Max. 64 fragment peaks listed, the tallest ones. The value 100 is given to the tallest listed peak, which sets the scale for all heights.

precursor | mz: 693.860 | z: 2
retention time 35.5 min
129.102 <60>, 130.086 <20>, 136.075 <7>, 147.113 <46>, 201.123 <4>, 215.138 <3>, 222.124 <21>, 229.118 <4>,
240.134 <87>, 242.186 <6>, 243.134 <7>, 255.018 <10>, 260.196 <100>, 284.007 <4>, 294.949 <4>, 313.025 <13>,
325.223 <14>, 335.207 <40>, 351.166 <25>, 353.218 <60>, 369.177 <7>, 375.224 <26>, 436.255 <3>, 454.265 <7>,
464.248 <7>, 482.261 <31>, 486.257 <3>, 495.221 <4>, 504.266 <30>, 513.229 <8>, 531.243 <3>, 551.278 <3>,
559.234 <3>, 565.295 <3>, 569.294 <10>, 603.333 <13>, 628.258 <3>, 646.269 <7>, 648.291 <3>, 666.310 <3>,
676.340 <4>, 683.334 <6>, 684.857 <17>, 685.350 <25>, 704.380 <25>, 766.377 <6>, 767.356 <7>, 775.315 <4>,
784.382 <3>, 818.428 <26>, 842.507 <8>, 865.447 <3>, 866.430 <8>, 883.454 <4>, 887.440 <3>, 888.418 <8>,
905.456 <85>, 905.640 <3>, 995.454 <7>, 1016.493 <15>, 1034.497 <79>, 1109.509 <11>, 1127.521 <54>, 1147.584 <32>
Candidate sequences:
#1 (-17.03)-QKIESNTVEDIK - 99%
Formula: C59H99N15O23 | Theoretical neutral mass: 1385.7038 Da | Explained intensity: 88% | Protein match: Centrosomal protein of 162 kDa (CEP162, Q5TB80) | Position in protein: 309-320 | Precursor neutral mass: 1385.705 Da | Order not shown by the fragments: Q1-K2
Annotation: 129.102 is y1-H2O; 130.086 is y1-NH3; 147.113 is y1; 201.123 is int(TV); 215.138 is int(IE-CO); 222.124 is b2-H2O; 229.118 is int(VE); 240.134 is b2; 242.186 is y2-H2O; 243.134 is int(IE); 260.196 is y2; 325.223 is a3; 335.207 is b3-H2O; 353.218 is b3; 375.224 is y3; 454.265 is a4; 464.248 is b4-H2O; 482.261 is b4; 486.257 is y4-H2O; 504.266 is y4; 551.278 is b5-H2O; 565.295 is y10-H2O^2; 569.294 is b5; 603.333 is y5; 666.310 is b6-NH3; 683.334 is b6; 684.857 is precursor-H2O^2; 685.350 is precursor-NH3^2; 704.380 is y6; 766.377 is b7-H2O; 767.356 is b7-NH3; 784.382 is b7; 818.428 is y7; 865.447 is b8-H2O; 866.430 is b8-NH3; 883.454 is b8; 887.440 is y8-H2O; 905.456 is y8; 1016.493 is y9-H2O; 1034.497 is y9; 1109.509 is b10-H2O; 1127.521 is b10; 1147.584 is y10

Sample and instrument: The sample analysed here came from Homo sapiens. Proteolysis was carried out with trypsin. Note that fragmentation was by HCD.